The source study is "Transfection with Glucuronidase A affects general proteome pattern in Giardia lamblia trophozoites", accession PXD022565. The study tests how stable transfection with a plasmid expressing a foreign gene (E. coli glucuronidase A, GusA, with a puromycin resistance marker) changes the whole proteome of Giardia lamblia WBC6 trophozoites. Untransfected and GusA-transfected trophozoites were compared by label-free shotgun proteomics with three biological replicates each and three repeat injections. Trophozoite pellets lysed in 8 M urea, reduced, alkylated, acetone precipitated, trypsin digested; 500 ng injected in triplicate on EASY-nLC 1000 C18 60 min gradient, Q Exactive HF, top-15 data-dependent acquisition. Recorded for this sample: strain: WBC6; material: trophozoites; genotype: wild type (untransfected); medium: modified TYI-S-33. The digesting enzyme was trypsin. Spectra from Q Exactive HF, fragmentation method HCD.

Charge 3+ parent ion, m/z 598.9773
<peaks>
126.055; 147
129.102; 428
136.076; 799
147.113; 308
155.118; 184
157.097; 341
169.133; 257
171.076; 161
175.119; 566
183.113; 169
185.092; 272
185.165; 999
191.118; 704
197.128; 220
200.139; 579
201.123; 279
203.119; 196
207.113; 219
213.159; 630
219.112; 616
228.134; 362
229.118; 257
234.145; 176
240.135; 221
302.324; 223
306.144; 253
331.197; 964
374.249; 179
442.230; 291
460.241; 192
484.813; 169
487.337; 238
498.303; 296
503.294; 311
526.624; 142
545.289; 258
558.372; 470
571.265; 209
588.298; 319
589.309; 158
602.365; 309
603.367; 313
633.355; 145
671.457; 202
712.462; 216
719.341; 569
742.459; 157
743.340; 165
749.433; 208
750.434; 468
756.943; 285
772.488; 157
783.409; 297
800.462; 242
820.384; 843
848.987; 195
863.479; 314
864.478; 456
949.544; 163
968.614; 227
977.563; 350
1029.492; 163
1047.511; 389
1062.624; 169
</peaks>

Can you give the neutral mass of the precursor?
Mass (neutral) 1793.910 Da, computed as (m/z − 1.00728) × 3.

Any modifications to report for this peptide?
The answer is no.

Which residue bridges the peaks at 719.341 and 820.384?
Observed difference: 101.043. Matching residue: threonine (T). Residue mass: 101.048.

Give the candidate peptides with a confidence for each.
LVVSAFMGGLTMQEPSK, 99%

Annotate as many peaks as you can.
147.113 -> y1; 234.145 -> y2; 331.197 -> y3; 460.241 -> y4; 588.298 -> y5; 719.341 -> y6; 820.384 -> y7; 1047.511 -> y10; 213.159 -> b2; 129.102 -> y1-H2O; 157.097 -> y3-H2O^2; 442.230 -> y4-H2O; 185.165 -> a2; 228.134 -> internal-GGL; 306.144 -> internal-SAF

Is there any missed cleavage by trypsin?
No missed cleavages.

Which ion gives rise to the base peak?
The ion a2 gives the peak at m/z 185.165; it corresponds to the first 2 residues (LV), charge 1+, minus CO.